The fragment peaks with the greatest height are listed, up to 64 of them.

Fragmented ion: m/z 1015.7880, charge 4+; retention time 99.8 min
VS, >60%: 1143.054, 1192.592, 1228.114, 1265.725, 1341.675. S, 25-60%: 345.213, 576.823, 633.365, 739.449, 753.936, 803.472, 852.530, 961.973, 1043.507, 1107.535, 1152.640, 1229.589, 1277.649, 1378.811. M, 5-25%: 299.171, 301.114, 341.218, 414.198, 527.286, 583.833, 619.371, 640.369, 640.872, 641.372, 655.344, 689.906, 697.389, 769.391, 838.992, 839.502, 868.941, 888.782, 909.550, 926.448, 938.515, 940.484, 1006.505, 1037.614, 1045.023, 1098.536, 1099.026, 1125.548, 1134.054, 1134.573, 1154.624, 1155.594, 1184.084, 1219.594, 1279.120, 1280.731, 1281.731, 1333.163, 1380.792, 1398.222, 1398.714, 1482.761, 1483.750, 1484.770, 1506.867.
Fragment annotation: 1228.11 y21^2; 1143.05 y19^2; 1192.59 y20^2; 1265.73 b11; 1341.68 y23^2; 1378.81 b12; 576.82 b10^2; 1152.64 b10; 1277.65 y22^2; 852.53 b7; 633.37 b11^2; 1107.54 y18^2; 1043.51 y17^2; 753.94 b13^2; 803.47 b14^2; 345.21 y3; 961.97 y16^2; 739.45 b6; 1333.16 y23-17^2; 689.91 b12^2; 1037.61 b9; 1398.71 y24^2 13C; 414.20 internal IGQD; 1506.87 b13; 1219.59 y21-17^2; 1099.03 y18-17^2; 299.17 internal IGQ; 301.11 internal GQD; 868.94 y14^2; 838.99 b15^2; 1098.54 y18-18^2; 926.45 y15^2; 1398.22 y24^2; 341.22 b3; 1184.08 y20-17^2; 909.55 b8; 1134.05 y19-18^2
Call: VIQRLEIGQDLIQVAVAQYADTVRPEFYFNTHPTK
Confidence: 99%
PTMs: none | Calculated mass: 4059.1218 Da | Precursor error: +0.3 ppm | Bond coverage: 18 of 34 | Protein: Collagen alpha-3(VI) chain (COL6A3, P12111) | Protein's organism: Homo sapiens

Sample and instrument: The sample analysed here came from Homo sapiens. Recorded for this sample: material: lung tissue; clinical group: adjacent non-malignant lung tissue; method: nanoLC-MS/MS, Q Exactive Plus, data-dependent, label-free. Protease for the digest: trypsin. The technique used to fragment the peptides was HCD.